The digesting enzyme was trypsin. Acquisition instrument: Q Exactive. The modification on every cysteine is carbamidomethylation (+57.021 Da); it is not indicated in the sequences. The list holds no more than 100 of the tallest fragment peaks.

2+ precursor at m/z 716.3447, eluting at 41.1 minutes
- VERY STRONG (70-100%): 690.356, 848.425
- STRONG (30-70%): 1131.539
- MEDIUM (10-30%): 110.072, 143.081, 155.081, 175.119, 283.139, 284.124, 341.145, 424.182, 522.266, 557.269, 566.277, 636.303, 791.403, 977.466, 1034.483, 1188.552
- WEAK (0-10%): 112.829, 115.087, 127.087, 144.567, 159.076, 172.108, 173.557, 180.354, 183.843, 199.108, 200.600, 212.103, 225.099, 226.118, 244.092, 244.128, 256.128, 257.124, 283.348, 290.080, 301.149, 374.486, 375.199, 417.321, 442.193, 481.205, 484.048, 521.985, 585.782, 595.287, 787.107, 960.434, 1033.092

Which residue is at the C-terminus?
Arginine, i.e. R.

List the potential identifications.
  AATGPGEGTPAFAER: 99%

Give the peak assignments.
175.119 [y1+], 375.199 [y3+], 522.266 [y4+], 690.356 [y6+], 791.403 [y7+], 848.425 [y8+], 977.466 [y9+], 1034.483 [y10+], 1131.539 [y11+], 566.277 [y11++], 1188.552 [y12+], 143.081 [b2+], 244.128 [b3+], 301.149 [b4+], 960.434 [y9-NH3+], 557.269 [y11-H2O++], 585.782 [y12-H2O++], 636.303 [y13-H2O++], 226.118 [b3-H2O+], 283.139 [b4-H2O+], 115.087 [a2+], 127.087 [int GP-CO], 155.081 [int GP], 159.076 [int TG], 199.108 [int TP], 212.103 [int GPG], 244.092 [int GEG], 256.128 [int TGP], 284.124 [int PGE], 341.145 [int GPGE], 442.193 [int PGEGT]

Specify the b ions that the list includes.
b2, b3 and b4.

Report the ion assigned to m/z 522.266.
Assignment for m/z 522.266: y4+, i.e. the last 4 residues (FAER), charge 1+.

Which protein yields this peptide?
Staphylococcal nuclease domain-containing protein (snd1, A0A8C4P0P1), residues 547 to 561.